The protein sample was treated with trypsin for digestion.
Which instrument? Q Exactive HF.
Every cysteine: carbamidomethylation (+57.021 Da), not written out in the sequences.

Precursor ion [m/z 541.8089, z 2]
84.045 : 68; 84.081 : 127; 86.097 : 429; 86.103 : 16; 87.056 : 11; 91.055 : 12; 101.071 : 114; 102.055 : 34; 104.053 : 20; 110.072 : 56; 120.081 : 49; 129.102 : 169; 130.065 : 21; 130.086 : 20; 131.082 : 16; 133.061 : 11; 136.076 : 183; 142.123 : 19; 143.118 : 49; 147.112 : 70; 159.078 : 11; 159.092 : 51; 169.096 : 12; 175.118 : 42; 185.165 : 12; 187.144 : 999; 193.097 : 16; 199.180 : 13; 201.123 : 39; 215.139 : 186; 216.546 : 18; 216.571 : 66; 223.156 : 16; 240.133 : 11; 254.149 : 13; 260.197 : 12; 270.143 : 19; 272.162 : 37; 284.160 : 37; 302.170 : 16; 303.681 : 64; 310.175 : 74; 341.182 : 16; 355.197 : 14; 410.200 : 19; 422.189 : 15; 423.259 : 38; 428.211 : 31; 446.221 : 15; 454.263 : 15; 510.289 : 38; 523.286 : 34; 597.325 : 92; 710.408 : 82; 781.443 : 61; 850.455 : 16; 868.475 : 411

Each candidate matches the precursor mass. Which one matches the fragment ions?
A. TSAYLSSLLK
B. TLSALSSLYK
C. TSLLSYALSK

It's B: TLSALSSLYK.

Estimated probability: 99%
Peak annotations: 147.112 y_1, 310.175 y_2, 423.259 y_3, 510.289 y_4, 597.325 y_5, 710.408 y_6, 781.443 y_7, 868.475 y_8, 215.139 b_2, 302.170 b_3, 129.102 y_1-H2O, 130.086 y_1-NH3, 284.160 b_3-H2O, 355.197 b_4-H2O, 187.144 a_2, 131.082 SA-CO internal, 159.078 SA internal, 201.123 LS internal, 254.149 LSA-H2O internal, 272.162 LSA internal, 84.081 imm. K-NH3, 86.097 imm. L/I, 136.076 imm. Y